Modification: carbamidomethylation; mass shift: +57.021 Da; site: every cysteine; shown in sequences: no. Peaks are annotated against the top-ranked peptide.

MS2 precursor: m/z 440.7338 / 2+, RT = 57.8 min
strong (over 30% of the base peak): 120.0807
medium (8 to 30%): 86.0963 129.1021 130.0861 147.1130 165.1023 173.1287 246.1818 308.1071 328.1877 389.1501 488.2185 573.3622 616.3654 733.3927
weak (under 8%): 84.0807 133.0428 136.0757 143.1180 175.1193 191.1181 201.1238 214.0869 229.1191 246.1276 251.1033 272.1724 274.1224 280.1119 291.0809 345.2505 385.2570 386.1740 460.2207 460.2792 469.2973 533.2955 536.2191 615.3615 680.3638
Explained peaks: 84.0807 (immonium K-NH3); 86.0963 (immonium L/I); 120.0807 (immonium F); 129.1021 (y1-H2O); 130.0861 (y1-NH3); 133.0428 (immonium C(cam)); 147.1130 (y1); 201.1238 (LD-CO internal); 229.1191 (LD internal); 246.1276 (CL-CO internal); 246.1818 (y2); 274.1224 (CL internal); 280.1119 (a2); 308.1071 (b2); 328.1877 (LDV internal); 345.2505 (y3); 389.1501 (CLD internal); 460.2792 (y4); 488.2185 (CLDV internal); 536.2191 (b4); 573.3622 (y5); 733.3927 (y6)
Proposed sequence: FCLDVVK
Probability: 99%
Lower-ranked matches: none
Modified residues: only the fixed ones; Chemical formula: C40H65N9O11S; Calculated mass: 879.4524 Da; Intensity explained: 75%; Backbone bonds with an ion: 6 of 6; Species: Pisum sativum; Observed mass: 879.453 Da; Residues the ladder does not order: none

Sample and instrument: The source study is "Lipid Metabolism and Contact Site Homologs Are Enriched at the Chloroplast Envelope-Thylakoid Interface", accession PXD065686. The sample was prepared from Lathyrus oleraceus. The sample: material: chloroplast membrane fraction; extract: sucrose gradient membrane fraction, in-gel tryptic digest. enzyme=trypsin. Which instrument? Orbitrap Eclipse.